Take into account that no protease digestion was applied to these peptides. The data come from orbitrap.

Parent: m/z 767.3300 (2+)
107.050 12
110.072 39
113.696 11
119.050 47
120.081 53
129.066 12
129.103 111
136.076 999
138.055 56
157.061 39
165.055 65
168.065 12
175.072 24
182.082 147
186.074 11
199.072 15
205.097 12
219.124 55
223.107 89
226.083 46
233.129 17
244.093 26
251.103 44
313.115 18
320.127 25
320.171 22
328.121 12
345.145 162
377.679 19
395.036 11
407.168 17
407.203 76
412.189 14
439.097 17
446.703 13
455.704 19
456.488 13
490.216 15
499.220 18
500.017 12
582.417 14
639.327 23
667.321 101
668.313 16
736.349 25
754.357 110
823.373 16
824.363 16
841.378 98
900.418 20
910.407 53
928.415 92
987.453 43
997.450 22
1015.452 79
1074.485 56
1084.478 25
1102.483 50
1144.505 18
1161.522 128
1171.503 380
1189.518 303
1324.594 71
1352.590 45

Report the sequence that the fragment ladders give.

Neutral mass 1532.645 Da (precursor m/z 767.3300, 2+).

b series (read from the N-terminus; start 1.007, a proton):
b2 320.171: +319.164 = a gap consistent with R + Y
b3 407.203: +87.032 = S
b5 667.321: +260.118 = a gap consistent with L/I + M(+15.99), or P + Y
b6 754.357: +87.036 = S
b7 841.378: +87.021 = S
b8 928.415: +87.037 = S
b9 1015.452: +87.037 = S
b10 1102.483: +87.031 = S
b11 1189.518: +87.035 = S
b12 1352.590: +163.072 = Y
Last b ion to whole peptide (MH+, less water): 163.05 = Y

From these steps alone: <319.164>S<260.118>SSSSSSYY.

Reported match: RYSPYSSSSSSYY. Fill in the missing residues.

319.164: RY, 319.164 by calculation
260.118: PY, 260.116 by calculation
The peptide's calculated mass is 1532.642 Da.

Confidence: confident, 99%
Assigned peaks: Imm-Y (136.076) | int(SS-H2O) (157.061) | int(SS) (175.072) | y1 (182.082) | int(YS-CO) (223.107) | int(YS) (251.103) | b2 (320.171) | y2 (345.145) | b6^2 (377.679) | b3 (407.203) | b7-H2O^2 (412.189) | b8-H2O^2 (455.704) | b9-H2O^2 (499.220) | a5 (639.327) | b5 (667.321) | b6-H2O (736.349) | b6 (754.357) | b7-H2O (823.373) | b7-NH3 (824.363) | b7 (841.378) | a8 (900.418) | b8-H2O (910.407) | b8 (928.415) | a9 (987.453) | b9-H2O (997.450) | b9 (1015.452) | a10 (1074.485) | b10-H2O (1084.478) | b10 (1102.483) | a11 (1161.522) | b11-H2O (1171.503) | b11 (1189.518) | b12 (1352.590)